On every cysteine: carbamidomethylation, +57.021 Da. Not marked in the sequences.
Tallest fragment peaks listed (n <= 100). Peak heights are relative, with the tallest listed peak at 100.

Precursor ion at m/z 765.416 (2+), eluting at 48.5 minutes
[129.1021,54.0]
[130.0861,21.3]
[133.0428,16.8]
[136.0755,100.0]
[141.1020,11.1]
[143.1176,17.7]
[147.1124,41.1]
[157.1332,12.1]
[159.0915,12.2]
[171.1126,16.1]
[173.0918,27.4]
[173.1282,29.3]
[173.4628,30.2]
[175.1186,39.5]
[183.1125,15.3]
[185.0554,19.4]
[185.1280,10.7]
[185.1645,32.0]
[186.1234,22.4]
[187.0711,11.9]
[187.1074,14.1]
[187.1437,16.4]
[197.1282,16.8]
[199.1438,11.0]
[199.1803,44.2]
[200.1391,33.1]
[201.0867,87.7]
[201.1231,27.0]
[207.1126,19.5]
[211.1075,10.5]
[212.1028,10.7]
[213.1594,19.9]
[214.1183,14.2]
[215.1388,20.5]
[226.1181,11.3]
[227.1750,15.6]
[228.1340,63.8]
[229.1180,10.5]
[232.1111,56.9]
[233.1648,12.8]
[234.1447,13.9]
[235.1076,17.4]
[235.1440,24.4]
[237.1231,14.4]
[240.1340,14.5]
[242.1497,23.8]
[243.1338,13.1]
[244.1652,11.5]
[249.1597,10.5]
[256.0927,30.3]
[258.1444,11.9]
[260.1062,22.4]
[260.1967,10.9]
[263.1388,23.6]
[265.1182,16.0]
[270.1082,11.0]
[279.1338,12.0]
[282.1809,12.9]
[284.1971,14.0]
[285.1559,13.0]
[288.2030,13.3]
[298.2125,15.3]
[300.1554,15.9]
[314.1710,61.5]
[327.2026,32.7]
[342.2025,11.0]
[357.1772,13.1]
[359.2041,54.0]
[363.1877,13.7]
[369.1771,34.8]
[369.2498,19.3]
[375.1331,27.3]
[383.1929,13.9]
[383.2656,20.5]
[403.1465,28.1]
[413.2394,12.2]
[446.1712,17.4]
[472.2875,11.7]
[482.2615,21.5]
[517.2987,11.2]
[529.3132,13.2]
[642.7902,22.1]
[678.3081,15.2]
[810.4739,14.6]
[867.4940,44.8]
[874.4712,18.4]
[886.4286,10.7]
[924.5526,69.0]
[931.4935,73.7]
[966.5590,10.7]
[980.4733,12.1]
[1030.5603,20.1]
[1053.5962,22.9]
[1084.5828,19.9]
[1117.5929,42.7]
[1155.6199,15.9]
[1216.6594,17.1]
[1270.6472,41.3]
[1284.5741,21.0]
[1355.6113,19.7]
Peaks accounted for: {"b2": 201.0867, "y9": 931.4935, "b3": 314.1710, "y1-H2O": 129.1021, "y9-CH4SO": 867.4940, "y11": 1117.5929, "y1": 147.1124, "a2": 173.0918, "y11-CH4SO": 1053.5962, "b5-H2O": 482.2615, "y1-NH3": 130.0861, "y10": 1030.5603, "y8": 874.4712, "y12": 1216.6594, "y8-CH4SO": 810.4739, "b4": 413.2394, "y5": 517.2987, "internal-EIV": 342.2025, "y2": 260.1967, "y10-CH4SO": 966.5590}
Sequence: AEIVSVGPLM[Oxidation]GEAIK
Match confidence: 99%
Also possible: none in contention
Molecular formula: C67H116N16O22S | Monoisotopic mass: 1528.8171 Da | Precursor neutral mass: 1528.817 Da | Order taken from the database: A1-E2, P8-M10, G11-A13

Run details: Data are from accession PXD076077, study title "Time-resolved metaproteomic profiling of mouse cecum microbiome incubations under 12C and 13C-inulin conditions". Proteins were subjected to digestion with trypsin. Instrument: Orbitrap Fusion; fragmentation: HCD.